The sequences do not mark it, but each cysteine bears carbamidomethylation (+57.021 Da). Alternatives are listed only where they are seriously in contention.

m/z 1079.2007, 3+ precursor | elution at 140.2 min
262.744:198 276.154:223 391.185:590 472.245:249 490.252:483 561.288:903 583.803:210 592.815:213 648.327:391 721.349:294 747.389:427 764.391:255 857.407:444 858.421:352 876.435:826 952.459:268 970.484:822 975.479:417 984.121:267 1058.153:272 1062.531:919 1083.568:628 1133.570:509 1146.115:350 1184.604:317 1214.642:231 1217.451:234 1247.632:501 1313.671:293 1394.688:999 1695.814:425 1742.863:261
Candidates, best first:
1. IVGGQESGEILTEQVSDVFNASVESVAVDEK: very strong
Modified residues: none
Theoretical neutral mass: 3234.5780 Da
Mass error: +0.7 ppm
Bonds covered: 17 of 30
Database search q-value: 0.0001
Order not shown by the fragments: I1-E9, Q14-V15, S16-D17, S22-V23, S25-V26, E30-K31
Assigned peaks: 276.15 is y2, 391.19 is y3, 472.25 is y4-H2O, 490.25 is y4, 561.29 is y5, 747.39 is y7, 857.41 is b9, 858.42 is y8-H2O, 876.44 is y8, 952.46 is b10-H2O, 970.48 is b10, 1062.53 is y10, 1083.57 is b11, 1133.57 is y11, 1184.60 is b12, 1247.63 is y12, 1313.67 is b13, 1394.69 is y13, 1695.81 is y16, 1742.86 is b17

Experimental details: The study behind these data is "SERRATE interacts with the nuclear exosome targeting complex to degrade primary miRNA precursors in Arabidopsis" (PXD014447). The biological material was derived from Arabidopsis thaliana. Enzyme: trypsin. The spectra were recorded on Q Exactive.